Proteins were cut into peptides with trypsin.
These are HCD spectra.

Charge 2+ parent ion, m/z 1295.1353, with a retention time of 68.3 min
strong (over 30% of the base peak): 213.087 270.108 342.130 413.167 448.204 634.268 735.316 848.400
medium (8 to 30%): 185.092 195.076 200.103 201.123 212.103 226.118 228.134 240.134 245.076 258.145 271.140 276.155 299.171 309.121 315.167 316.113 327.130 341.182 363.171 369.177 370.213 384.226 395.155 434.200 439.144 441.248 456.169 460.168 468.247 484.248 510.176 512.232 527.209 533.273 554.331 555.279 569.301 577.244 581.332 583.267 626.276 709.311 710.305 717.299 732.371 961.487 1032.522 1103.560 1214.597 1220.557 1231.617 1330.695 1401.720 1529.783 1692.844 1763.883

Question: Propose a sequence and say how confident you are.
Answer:
1. SINPDEAVAYGAAVQAAILTGEGDEK, 0.99

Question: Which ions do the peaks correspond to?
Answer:
m/z 200.103: internal GAA
m/z 201.123: b2
m/z 258.145: y2-H2O
m/z 271.140: internal QAA
m/z 276.155: y2
m/z 299.171: internal AVQ
m/z 315.167: b3
m/z 316.113: internal DEA
m/z 327.130: internal NPD
m/z 342.130: internal PDE
m/z 384.226: internal QAAI
m/z 413.167: internal PDEA
m/z 448.204: y4
m/z 456.169: internal NPDE
m/z 512.232: internal PDEAV
m/z 577.244: y5
m/z 634.268: y6
m/z 709.311: b7-H2O
m/z 710.305: b7-NH3
m/z 717.299: y7-H2O
m/z 735.316: y7
m/z 848.400: y8
m/z 961.487: y9
m/z 1032.522: y10
m/z 1103.560: y11
m/z 1214.597: y12-NH3
m/z 1231.617: y12
m/z 1330.695: y13
m/z 1401.720: y14
m/z 1529.783: y16
m/z 1692.844: y17
m/z 1763.883: y18